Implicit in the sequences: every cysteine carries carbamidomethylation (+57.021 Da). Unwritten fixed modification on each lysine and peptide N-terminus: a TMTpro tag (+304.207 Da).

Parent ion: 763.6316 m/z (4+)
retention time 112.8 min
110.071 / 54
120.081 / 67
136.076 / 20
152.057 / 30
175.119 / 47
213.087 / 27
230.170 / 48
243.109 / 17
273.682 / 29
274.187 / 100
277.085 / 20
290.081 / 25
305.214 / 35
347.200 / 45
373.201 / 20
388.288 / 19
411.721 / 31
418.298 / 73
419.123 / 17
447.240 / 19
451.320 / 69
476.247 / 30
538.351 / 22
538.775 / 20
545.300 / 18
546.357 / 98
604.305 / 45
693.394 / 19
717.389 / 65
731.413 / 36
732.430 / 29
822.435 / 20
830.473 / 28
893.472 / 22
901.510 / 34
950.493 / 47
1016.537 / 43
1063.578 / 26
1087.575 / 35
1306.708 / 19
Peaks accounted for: 175.119 is y1, 274.187 is y2, 476.247 is y4, 604.305 is y5, 717.389 is y6, 830.473 is y7, 901.510 is y8, 1016.537 is y9, 1087.575 is y10, 418.298 is b1, 546.357 is b2, 693.394 is b3, 822.435 is b4, 893.472 is b5, 950.493 is b6, 1063.578 is b7, 243.109 is int. NQ, 277.085 is int. M(ox)E, 290.081 is int. CE, 419.123 is int. CEE, 305.214 is cleaved tag
Match: LQM(ox)EAGLCEEQLNQADALLQSDVR
Estimated probability: 99%
Elemental formula: C120[13C]7H212N34[15N]2O46S2
Precursor error: -0.0 ppm
Explained intensity: 58%
Bond coverage: 16 of 23
Protein match: Plectin (PLEC, Q15149)
Neutral mass: 3050.497 Da
Order not shown by the fragments: C8-Q14, S21-D22

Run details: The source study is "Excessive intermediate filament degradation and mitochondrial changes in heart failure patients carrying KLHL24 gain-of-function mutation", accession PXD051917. The sample material stems from Homo sapiens. Enzyme: trypsin. Tandem mass spectra were obtained on Orbitrap Exploris 480 by means of HCD fragmentation.